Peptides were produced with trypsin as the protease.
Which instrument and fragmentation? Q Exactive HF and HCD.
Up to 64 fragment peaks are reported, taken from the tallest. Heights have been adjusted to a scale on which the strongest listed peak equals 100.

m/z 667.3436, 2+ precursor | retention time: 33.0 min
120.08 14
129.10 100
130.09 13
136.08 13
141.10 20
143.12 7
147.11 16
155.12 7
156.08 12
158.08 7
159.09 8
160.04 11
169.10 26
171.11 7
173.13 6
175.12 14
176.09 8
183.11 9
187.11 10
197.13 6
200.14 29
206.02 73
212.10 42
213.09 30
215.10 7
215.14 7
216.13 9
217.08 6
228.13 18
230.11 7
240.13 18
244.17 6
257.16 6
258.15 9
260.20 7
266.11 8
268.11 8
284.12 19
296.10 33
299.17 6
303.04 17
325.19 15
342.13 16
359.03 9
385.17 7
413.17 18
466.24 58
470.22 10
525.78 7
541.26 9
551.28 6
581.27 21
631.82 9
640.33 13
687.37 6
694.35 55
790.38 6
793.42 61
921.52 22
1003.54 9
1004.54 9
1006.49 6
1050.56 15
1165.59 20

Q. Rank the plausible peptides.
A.
  APDEKVLDSGFR: 99%

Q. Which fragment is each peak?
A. 120.08 imm(F), 141.10 a2, 169.10 b2, 175.12 y1, 266.11 b3-H2O, 284.12 b3, 342.13 internal PDE, 385.17 a4, 413.17 b4, 466.24 y4, 470.22 internal PDEK, 525.78 y9++, 541.26 b5, 581.27 y5, 631.82 y11++, 640.33 b6, 694.35 y6, 793.42 y7, 921.52 y8, 1050.56 y9, 1165.59 y10

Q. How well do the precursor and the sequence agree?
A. Calculated m/z 667.3410 implies an error of +3.9 ppm.

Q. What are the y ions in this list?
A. y1, y4, y5, y6, y7, y8, y9, y10 and y11.

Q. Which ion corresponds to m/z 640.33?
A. Identity of m/z 640.33: b6 - the first 6 residues (APDEKV), charge 1+.